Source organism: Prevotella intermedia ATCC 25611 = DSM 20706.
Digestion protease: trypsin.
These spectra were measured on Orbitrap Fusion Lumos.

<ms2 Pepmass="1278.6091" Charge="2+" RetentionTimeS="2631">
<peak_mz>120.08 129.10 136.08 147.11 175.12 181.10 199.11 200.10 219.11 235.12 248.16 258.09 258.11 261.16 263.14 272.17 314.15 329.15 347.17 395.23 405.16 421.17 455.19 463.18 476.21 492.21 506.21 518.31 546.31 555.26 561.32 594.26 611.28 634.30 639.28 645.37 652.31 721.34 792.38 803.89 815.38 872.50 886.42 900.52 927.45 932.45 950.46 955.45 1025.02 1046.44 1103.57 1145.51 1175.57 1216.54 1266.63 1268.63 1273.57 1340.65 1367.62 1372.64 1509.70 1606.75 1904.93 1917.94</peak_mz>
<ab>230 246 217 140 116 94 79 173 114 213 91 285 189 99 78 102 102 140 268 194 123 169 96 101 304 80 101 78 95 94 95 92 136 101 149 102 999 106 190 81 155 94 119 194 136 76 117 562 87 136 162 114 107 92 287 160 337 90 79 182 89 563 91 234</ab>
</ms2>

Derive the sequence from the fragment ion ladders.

Precursor (2+) at m/z 1278.6091: neutral mass 2555.204 Da.

y ions, from the C-terminus, starting at water plus a proton (19.018):
y1 147.11: +128.09 = K
y2 248.16: +101.05 = T
y3 395.23: +147.07 = F
y4 555.26: +160.03 = C(+57.02)
y5 652.31: +97.05 = P
y6 815.38: +163.07 = Y
y7 886.42: +71.04 = A
y8 1046.44: +160.02 = C(+57.02)
y9 1145.51: +99.07 = V
y10 1216.54: +71.03 = A
y11 1273.57: +57.03 = G
y12 1372.64: +99.07 = V
y13 1509.70: +137.06 = H
y14 1606.75: +97.05 = P
y ion 1917.94: +311.19 = unidentified residues
Final y -> MH+: 638.27 = unidentified residues

b series from the N-terminal end, starting value H+ (1.007):
b2 219.11: +218.10 = a mass that would fit A + F
b3 347.17: +128.06 = Q
b4 476.21: +129.04 = E
b5 639.28: +163.07 = Y
b ion 950.46: +311.18 = unidentified residues
b ion 1340.65: +390.19 = unidentified residues

Putting the steps together: <gap 218.10>QEY<gap 311.18>PHVGAVC(+57.02)AYPC(+57.02)FTK. This is not a full sequence.

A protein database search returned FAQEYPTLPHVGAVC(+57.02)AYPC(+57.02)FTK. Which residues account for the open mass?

FA accounts for the 218.10 gap (calc. 218.106).
PTL accounts for the 311.18 gap (calc. 311.185).
Total: 2555.198 Da calculated, 2555.204 Da from the precursor.

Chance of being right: 0.99
Fragment matches: 147.11 y1+, 248.16 y2+, 395.23 y3+, 555.26 y4+, 652.31 y5+, 815.38 y6+, 886.42 y7+, 1046.44 y8+, 1145.51 y9+, 1216.54 y10+, 1273.57 y11+, 1372.64 y12+, 1509.70 y13+, 1606.75 y14+, 803.89 y14++, 1917.94 y17+, 219.11 b2+, 347.17 b3+, 476.21 b4+, 639.28 b5+, 950.46 b8+, 1340.65 b12+, 129.10 y1-H2O+, 634.30 y5-H2O+, 932.45 b8-H2O+, 611.28 a5+, 181.10 int. PT-H2O, 199.11 int. PT, 200.10 int. AQ, 235.12 int. PH, 258.09 int. PC(+57.02), 258.11 int. QE, 329.15 int. AQE, 405.16 int. PC(+57.02)F, 421.17 int. QEY, 492.21 int. AQEY, 506.21 int. PC(+57.02)FT, 546.31 int. PTLPH, 561.32 int. PHVGAV, 645.37 int. PTLPHV, 120.08 imm. F, 136.08 imm. Y